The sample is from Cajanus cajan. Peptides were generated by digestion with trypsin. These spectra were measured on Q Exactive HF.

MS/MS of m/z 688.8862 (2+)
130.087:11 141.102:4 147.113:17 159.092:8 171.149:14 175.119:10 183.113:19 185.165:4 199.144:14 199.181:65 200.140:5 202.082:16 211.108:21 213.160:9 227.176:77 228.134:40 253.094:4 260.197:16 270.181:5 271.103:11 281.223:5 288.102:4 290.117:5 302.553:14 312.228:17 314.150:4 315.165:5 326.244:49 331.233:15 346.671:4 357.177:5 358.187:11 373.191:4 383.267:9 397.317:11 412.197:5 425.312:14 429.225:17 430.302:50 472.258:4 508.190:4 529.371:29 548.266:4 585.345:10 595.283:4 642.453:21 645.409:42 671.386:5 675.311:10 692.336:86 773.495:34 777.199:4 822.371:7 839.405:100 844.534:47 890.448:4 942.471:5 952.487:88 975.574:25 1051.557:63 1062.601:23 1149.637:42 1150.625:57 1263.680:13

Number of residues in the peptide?
The peptide is 13 residues long.

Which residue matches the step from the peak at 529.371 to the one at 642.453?
Observed difference: 113.082. Matching residue: leucine or isoleucine (L/I). Residue mass: 113.084.

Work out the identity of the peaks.
y1 = 147.113, y2 = 260.197, y4 = 430.302, y5 = 529.371, y6 = 642.453, y7 = 773.495, y8 = 844.534, y9 = 975.574, y10 = 1062.601, y11 = 1149.637, y12 = 1263.680, b2 = 228.134, b3 = 315.165, y1-17 = 130.087, b2-17 = 211.108, a2 = 200.140, internal LVG = 270.181, internal SMA = 290.117, internal LVGL = 383.267

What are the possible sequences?
1) INSSMAMLVGLLK, high, 99%
Further peaks fit a co-eluting peptide: LIVVIFPSFGER (2+), giving y1 = 175.119, b2 = 227.176, b3 = 326.244, b4 = 425.312, y5 = 595.283, y6 = 692.336, y7 = 839.405, y8 = 952.487, y9 = 1051.557, y10 = 1150.625